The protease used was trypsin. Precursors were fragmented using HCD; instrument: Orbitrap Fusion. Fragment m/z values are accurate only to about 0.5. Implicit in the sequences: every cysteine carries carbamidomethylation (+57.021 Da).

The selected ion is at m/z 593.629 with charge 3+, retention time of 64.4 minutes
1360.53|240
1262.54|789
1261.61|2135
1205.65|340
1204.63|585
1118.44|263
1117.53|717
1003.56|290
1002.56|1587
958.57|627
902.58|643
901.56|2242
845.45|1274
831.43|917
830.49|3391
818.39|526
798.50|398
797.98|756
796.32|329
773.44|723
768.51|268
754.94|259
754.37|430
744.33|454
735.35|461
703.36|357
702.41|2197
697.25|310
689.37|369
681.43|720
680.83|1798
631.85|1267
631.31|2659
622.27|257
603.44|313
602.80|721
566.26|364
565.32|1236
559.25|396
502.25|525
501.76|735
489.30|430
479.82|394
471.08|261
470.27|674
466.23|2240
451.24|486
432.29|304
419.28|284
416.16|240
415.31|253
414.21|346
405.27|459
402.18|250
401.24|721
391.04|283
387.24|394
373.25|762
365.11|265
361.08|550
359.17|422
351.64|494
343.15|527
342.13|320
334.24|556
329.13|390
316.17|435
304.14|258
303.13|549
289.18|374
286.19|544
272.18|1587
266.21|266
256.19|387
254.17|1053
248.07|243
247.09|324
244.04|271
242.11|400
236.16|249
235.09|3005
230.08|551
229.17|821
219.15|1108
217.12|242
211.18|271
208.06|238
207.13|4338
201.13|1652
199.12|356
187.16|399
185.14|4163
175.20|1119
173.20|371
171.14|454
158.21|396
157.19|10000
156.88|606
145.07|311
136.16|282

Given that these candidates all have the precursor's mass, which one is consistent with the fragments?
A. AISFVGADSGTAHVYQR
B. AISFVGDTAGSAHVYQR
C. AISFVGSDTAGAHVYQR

Answer: C
Matched fragment ions of the b and y series: 19 for A, 19 for B and 27 for C.

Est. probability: 99%
Fragment annotation: immonium Y (136.16) | a2 or y1-H2O (157.19) | y1 (175.20) | b2 (185.14) | b3-H2O (254.17) | b3 (272.18) | y2-NH3 (286.19) | y2 (303.13) | b4-H2O (401.24) | b4-H2O 13C (402.18) | b4 (419.28) | y8++ (451.24) | y3 (466.23) | y9++ (501.76) | y4 (565.32) | y4 13C (566.26) | y11++ (602.80) | y12++ (631.31) | y13++ (680.83) | y5 (702.41) | y5 13C (703.36) | y14++ (754.37) | y6 (773.44) | y15++ (797.98) | y7 (830.49) | y7 13C (831.43) | y16-H2O++ (845.45) | y8 (901.56) | y8 13C (902.58) | y9 (1002.56) | y9 13C (1003.56) | y10 (1117.53) | y10 13C (1118.44) | y11 (1204.63) | y11 13C (1205.65) | y12 (1261.61) | y12 13C (1262.54)